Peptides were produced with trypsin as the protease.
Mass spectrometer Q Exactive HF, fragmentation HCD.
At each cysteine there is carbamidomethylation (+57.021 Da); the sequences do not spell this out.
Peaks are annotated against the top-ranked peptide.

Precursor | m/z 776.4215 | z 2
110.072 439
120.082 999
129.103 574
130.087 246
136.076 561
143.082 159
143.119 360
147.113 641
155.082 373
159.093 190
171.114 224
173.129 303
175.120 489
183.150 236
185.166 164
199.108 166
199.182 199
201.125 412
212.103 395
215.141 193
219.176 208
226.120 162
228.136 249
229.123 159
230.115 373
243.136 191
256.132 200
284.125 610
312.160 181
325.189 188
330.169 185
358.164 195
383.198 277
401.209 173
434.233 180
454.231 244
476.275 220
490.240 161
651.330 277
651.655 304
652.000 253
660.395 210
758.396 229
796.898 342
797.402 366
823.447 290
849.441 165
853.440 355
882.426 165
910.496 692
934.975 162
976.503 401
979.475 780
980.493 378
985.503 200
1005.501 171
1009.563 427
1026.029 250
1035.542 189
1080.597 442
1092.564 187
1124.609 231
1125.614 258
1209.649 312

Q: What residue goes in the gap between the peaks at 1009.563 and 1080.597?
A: Spacing 71.034 -> alanine (A), residue mass 71.037.

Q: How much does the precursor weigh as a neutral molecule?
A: Evaluating 2 × (m/z − 1.00728) gives 1550.828 Da.

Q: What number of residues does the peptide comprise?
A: The peptide is 15 residues long.

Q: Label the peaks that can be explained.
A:
mz,ion
147.11,y1
476.28,y4
660.40,y6
823.45,y7
910.50,y8
1009.56,y9
1080.60,y10
1209.65,y11
143.08,b2
230.12,b3
129.10,y1-H2O
130.09,y1-NH3
212.10,b3-H2O
325.19,b4-H2O
454.23,b5-H2O
330.17,SLE internal
136.08,Y immonium

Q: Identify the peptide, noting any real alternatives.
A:
- AASLEAVSYAIDTLK (99%)

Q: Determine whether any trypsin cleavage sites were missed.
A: No missed sites.

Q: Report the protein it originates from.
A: Molybdopterin synthase catalytic subunit (MOCS2, O96007), residues 145 to 159.

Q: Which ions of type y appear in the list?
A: y1, y4, y6, y7, y8, y9, y10 and y11.

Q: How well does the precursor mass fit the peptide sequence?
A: The computed m/z is 776.4169; the error is therefore +6.0 ppm.